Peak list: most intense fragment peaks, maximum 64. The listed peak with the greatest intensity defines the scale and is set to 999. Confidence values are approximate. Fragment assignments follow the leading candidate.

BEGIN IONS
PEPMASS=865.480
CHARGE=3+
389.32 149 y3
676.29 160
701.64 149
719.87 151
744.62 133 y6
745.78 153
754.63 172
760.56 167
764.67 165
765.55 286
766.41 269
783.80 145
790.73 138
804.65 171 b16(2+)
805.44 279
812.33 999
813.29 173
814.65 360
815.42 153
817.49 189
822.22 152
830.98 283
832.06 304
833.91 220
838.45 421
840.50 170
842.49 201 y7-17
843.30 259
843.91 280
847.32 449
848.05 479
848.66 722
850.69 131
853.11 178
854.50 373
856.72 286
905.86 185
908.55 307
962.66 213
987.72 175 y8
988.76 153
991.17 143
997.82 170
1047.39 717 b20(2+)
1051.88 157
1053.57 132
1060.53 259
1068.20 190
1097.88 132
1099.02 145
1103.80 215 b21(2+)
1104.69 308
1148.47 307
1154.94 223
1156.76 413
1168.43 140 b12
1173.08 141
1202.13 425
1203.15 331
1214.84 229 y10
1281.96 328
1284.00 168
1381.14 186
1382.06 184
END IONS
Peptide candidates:
1. LAVPPYANVDGAIVNLQDEILTIR (0.90)
Formula: C117H192N30O36
Monoisotopic mass: 2593.4116 Da
Precursor neutral mass: 2593.418 Da
Order not fixed by the main ion series: L1-A12, I13-V14, N15-L16, Q17-D18, E19-I20, T22-R24

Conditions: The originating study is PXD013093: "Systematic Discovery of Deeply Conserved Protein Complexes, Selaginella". The material is from Selaginella moellendorffii. Sample details: run type: fraction series; material: green tissue; extract: native protein extract, size exclusion chromatography; fraction: SEC fraction 12. The digesting enzyme was trypsin. Measured on Orbitrap Fusion Lumos. Low-resolution MS/MS; allow 0.5 m/z on fragment masses.